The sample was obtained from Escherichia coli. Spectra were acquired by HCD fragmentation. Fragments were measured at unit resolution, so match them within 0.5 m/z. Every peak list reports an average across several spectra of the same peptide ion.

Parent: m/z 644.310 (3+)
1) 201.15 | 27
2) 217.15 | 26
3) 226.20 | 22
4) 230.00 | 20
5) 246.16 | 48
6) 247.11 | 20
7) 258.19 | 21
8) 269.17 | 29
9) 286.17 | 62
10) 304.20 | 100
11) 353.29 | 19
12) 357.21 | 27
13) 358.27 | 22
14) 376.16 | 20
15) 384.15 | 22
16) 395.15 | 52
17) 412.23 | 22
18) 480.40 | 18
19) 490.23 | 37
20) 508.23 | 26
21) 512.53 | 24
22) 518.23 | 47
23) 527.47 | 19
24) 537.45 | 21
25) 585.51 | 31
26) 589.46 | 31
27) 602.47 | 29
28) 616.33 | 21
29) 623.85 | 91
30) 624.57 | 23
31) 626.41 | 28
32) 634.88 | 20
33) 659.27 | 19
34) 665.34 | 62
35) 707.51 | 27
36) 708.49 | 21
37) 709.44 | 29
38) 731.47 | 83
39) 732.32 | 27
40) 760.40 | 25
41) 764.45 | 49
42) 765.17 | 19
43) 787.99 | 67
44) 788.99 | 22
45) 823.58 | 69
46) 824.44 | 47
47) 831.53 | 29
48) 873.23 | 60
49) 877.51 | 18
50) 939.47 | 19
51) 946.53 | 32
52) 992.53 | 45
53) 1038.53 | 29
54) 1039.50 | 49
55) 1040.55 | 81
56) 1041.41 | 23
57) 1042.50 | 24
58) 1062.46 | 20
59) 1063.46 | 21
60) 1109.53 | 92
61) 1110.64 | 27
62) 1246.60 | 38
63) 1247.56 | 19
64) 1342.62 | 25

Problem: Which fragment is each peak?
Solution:
| m/z | ion |
|---|---|
| 304.20 | y2 |
| 490.23 | y4 |
| 589.46 | y5 |
| 831.53 | y7 |
| 946.53 | y8 |
| 1109.53 | y9 |
| 1246.60 | y10 |
| 623.85 | y10 2+ |
| 731.47 | y12 2+ |
| 787.99 | y13 2+ |
| 823.58 | y14 2+ |
| 873.23 | y15 2+ |
| 286.17 | b3 |
| 357.21 | b4 |
| 1342.62 | b12 |
| 258.19 | a3 |
| 1110.64 | y9 isotope |
| 1247.56 | y10 isotope |

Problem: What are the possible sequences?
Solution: ADVAISQHYDELVADER
ID confidence: 0.99

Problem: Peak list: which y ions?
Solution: y2, y4, y5, y7, y8, y9, y10, y12, y13, y14 and y15.

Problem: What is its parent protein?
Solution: Ribonucleoside-diphosphate reductase 2 subunit alpha (nrdE, P39452), residues 323 to 339.

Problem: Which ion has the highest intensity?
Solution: At m/z 304.20: y2, corresponding to the last 2 residues (ER), charge 1+.

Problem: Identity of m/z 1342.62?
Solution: Identity of m/z 1342.62: b12 - the first 12 residues (ADVAISQHYDEL), charge 1+.